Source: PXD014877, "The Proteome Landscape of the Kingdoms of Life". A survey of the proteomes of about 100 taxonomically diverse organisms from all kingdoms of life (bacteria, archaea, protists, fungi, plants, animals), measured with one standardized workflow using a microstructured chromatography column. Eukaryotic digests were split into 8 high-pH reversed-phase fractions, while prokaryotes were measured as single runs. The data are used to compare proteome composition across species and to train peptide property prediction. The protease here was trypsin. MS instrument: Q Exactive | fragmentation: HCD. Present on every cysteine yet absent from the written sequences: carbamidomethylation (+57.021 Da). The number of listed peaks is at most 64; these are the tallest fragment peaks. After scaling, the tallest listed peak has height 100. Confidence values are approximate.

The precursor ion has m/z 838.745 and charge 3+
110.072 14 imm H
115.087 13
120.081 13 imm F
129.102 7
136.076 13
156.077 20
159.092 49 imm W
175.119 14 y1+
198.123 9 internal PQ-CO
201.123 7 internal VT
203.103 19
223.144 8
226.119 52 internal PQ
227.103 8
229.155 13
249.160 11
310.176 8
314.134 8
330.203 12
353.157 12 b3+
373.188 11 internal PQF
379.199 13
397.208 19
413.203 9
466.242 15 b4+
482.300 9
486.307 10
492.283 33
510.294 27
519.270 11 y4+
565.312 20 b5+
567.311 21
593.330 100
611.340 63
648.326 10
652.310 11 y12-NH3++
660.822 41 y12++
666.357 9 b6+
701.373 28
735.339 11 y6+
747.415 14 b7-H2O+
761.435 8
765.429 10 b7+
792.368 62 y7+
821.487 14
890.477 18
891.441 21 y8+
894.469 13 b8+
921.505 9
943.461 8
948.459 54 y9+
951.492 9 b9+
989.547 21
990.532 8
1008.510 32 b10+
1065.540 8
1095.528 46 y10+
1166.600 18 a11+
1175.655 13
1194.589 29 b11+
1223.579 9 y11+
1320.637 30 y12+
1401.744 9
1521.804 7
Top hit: TNHLVTVEGGWPQFGVGSEICAR
Reliability: 99%
Next best: none
Elemental formula: C110H168N32O34S
Intensity explained: 52%
Bonds covered: 17 of 22
Precursor neutral mass: 2513.213 Da
Order not fixed by the main ion series: T1-H3, S18-E19, I20-A22